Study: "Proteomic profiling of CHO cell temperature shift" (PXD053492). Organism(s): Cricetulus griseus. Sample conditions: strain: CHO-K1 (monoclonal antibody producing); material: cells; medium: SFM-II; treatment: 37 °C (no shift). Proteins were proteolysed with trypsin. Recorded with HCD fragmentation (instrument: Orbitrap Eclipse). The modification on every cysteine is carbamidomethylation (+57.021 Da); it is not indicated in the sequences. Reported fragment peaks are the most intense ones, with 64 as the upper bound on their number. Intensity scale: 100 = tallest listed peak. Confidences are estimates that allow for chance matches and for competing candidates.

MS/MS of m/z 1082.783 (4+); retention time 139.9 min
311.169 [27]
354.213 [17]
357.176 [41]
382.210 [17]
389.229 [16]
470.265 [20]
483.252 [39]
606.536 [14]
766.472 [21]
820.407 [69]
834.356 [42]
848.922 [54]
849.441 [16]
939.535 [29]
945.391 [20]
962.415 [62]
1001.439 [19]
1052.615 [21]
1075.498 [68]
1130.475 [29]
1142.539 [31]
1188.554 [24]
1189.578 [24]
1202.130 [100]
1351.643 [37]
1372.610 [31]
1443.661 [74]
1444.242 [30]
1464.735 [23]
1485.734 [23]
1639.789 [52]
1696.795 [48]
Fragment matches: 834.356 y7, 962.415 y8 +Q, 1075.498 y9 +L, 1351.643 y11 +YL, 1464.735 y12 +L, 1202.130 y21²⁺, 470.265 b4, 1001.439 b8, 1130.475 b9 +E, 1372.610 b11 +LE, 1443.661 b12 +A, 945.391 y8-NH3, 357.176 int. LDQ, 382.210 int. PGGVA
Peptide: LLDQCENQELEAPGGVATPPVYGQLLALYLLQNDMNNAR
Chance of being right: 90%
Calculated monoisotopic mass: 4327.1253 Da; Intensity explained: 51%; Taxon: Cricetulus griseus